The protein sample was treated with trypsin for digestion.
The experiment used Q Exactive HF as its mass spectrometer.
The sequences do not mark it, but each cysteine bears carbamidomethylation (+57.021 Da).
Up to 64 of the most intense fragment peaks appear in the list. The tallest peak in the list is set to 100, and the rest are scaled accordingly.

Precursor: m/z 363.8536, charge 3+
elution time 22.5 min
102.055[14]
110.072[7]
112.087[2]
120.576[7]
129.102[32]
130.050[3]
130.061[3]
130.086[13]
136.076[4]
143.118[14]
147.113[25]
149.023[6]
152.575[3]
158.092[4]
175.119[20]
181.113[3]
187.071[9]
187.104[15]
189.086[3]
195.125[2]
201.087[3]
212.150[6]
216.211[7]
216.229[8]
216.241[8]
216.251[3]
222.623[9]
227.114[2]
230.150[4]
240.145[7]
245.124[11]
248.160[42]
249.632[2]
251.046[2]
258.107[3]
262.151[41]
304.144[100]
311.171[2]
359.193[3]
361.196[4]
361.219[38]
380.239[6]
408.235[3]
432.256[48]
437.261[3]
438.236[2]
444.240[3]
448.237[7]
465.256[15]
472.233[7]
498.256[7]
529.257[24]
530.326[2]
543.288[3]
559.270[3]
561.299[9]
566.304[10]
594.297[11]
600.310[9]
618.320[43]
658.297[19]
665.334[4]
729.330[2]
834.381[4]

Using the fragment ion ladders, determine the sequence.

The precursor at m/z 363.8536, charge 3+, has a neutral mass of 1088.539 Da.

We read the y series from the C-terminus, starting from water plus a proton (19.018):
y1 175.119: +156.101 = R
y2 262.151: +87.032 = S
y3 361.219: +99.068 = V
y4 432.256: +71.037 = A
y5 561.299: +129.043 = E
y6 618.320: +57.021 = G
MH+ - last y ion: 471.23 = an open gap

Starting from a proton (1.007), the b series reads from the N-terminus:
b2 304.144: +303.137 = a gap consistent with M(+15.99) + R
b4 472.233: +168.089 = a gap consistent with A + P
b5 529.257: +57.024 = G
b6 658.297: +129.040 = E
b7 729.330: +71.033 = A
Beyond the last b ion, up to the whole peptide (MH+, less water): 342.21 = an open gap

From these steps alone: {303.137}{168.089}GEAVSR.

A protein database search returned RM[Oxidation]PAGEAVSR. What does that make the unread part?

303.137 Da is RM[Oxidation], whose residues add up to 303.137.
168.089 Da is PA, whose residues add up to 168.090.
Peptide mass: 1088.540 Da (calculated).

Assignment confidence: high, 99%
Ions assigned:
mz,ion
304.144,b2
432.256,y4
618.320,y6
262.151,y2
361.219,y3
529.257,b5
175.119,y1
658.297,b6
465.256,b5-CH4SO
102.055,E immonium
245.124,y2-NH3
594.297,b6-CH4SO
561.299,y5
187.071,internal GE
600.310,y6-H2O
240.145,b2-CH4SO
472.233,b4
158.092,y1-NH3
665.334,b7-CH4SO
258.107,internal AGE
152.575,b2^2
201.087,internal EA
444.240,a4
181.113,y3^2
408.235,b4-CH4SO
543.288,y5-H2O
729.330,b7
112.087,R-NH3 immonium